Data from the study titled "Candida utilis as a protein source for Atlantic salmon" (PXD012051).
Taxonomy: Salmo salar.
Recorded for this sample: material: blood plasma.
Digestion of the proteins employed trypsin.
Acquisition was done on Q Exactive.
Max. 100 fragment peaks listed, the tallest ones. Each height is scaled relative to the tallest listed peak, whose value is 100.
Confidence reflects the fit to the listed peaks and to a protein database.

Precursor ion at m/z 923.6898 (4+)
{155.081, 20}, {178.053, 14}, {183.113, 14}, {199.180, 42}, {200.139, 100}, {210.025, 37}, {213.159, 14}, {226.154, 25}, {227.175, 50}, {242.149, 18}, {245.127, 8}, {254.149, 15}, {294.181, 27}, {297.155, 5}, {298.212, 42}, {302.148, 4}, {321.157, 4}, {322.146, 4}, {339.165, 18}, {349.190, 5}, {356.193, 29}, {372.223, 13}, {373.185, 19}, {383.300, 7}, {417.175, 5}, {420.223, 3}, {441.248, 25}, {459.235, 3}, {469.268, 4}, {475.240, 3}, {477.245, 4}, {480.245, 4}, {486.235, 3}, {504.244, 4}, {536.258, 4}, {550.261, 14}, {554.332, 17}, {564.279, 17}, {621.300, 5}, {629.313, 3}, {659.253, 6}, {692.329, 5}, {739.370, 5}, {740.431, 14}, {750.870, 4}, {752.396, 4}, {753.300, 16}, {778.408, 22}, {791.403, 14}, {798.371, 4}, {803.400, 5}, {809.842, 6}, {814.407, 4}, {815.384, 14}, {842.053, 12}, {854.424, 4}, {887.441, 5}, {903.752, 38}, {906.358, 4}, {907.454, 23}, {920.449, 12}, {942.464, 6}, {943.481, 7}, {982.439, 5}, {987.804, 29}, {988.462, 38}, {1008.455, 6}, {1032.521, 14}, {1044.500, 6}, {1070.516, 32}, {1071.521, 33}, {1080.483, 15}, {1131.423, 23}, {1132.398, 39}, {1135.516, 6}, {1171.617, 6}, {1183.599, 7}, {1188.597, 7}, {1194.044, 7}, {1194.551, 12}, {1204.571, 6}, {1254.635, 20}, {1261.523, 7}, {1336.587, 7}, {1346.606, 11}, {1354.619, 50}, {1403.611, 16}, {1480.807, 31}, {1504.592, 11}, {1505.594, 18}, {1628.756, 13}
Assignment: NIQLDFPGVPSHLDAAVEC[Carbamidomethyl]PKGEC[Carbamidomethyl]N[Deamidated]SDSVLFFK - 0.50
Observed mass: 3690.730 Da
Peak labels: a2+ 200.139, y24++ 1354.619, b3+ 356.193, y27+++ 987.804, y2+ 294.181, y3+ 441.248, int AAV 242.149, b3-NH3+ 339.165, y4+ 554.332, y12+ 1403.611, int PGV 254.149, y6+ 740.431, int PSHLD 550.261, y14+ 1628.756, y21++ isotope 1194.551, y22+++ 842.053, y21++ 1194.044, b18-H2O++ 943.481, int DFPG 417.175, int PSHLDA 621.300, int FPG 302.148, int QLDF 504.244